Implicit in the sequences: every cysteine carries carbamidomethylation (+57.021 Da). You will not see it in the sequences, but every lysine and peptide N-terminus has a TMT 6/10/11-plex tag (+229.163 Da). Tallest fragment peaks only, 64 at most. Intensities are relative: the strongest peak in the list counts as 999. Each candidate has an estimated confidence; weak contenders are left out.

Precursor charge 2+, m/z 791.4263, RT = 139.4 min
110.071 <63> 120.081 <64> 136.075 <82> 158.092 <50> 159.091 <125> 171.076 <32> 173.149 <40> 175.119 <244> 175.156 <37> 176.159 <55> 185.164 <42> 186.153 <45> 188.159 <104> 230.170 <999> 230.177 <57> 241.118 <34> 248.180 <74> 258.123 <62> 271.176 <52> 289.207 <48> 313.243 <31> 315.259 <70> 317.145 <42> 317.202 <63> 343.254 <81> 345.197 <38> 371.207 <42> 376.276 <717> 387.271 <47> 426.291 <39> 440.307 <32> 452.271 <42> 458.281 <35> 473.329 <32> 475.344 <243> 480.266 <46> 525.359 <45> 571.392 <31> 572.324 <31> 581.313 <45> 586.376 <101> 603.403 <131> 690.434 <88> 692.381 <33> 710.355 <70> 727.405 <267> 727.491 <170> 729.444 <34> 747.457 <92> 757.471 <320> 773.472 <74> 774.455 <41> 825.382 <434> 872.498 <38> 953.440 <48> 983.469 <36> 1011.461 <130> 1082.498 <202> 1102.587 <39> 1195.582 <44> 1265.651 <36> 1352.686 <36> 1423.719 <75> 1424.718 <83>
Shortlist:
1) SYTEDWAIVIR 0.99
Formula: C70[13C]4H113N16[15N]O21; Monoisotopic mass: 1580.8401 Da; Intensity explained: 49%; Measured neutral mass: 1580.838 Da
Ions assigned: Imm-Y at 136.08, y1-NH3 at 158.09, Imm-W at 159.09, y1 at 175.12, whole tag at 230.17, y2-NH3 at 271.18, a1 at 289.21, b1 at 317.20, int. WAI at 371.21, y3 at 387.27, a2 at 452.27, b2 at 480.27, y5 at 571.39, b3 at 581.31, b4 at 710.36, y6 at 757.47, b5 at 825.38, y7 at 872.50, a6 at 983.47, b6 at 1011.46, b7 at 1082.50, y9 at 1102.59, b8 at 1195.58, y10 at 1265.65

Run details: Taxon: Sus scrofa domesticus. Sample conditions: material: lung tissue; tmt mix: control and hydrogen sulfide inhalation lung samples; fraction: fraction 4. Protease: trypsin. Spectra from Orbitrap Fusion Lumos, fragmentation method HCD.